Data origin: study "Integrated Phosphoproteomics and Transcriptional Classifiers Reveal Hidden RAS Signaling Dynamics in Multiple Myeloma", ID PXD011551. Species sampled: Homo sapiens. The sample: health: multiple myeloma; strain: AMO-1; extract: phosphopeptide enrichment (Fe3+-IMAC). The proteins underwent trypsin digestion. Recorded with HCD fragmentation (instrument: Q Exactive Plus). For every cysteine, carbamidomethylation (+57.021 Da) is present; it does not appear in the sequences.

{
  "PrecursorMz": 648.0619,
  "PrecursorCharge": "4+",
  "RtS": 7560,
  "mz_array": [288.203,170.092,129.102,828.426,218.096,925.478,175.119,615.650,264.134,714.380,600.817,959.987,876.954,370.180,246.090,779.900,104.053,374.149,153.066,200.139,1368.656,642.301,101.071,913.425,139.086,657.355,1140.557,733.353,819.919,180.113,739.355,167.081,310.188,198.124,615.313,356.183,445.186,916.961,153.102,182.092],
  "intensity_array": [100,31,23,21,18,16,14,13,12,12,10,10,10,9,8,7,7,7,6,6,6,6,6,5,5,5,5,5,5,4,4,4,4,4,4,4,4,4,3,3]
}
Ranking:
- NMQAKS[Phospho]PPPMNLGMNNRKPDLR, probability 99%
Formula: C104H178N35O34PS3 | Monoisotopic mass: 2588.2175 Da | Error: +0.4 ppm | Share of listed intensity explained: 66% | Bond coverage: 12 of 21 | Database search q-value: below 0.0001 | Source protein: Myocyte-specific enhancer factor 2C (MEF2C, Q06413) | Residues: 235-256 | Precursor neutral mass: 2588.218 Da | Order not shown by the fragments: N1-M2, K5-S6, G13-D20
Marked peaks: y2 at 288.203; y14^2+ at 828.426; a2 at 218.096; y16^2+ at 925.478; y1 at 175.119; y12^2+ at 714.380; y10^2+ at 600.817; y17-98^2+ at 959.987; y15^2+ at 876.954; b7-98^2+ at 370.180; b2 at 246.090; y13^2+ at 779.900; imm. M at 104.053; b3 at 374.149; int AK at 200.139; b6-98 at 642.301; imm. Q at 101.071; y11^2+ at 657.355; y14-17^2+ at 819.919; b4 at 445.186; y16-17^2+ at 916.961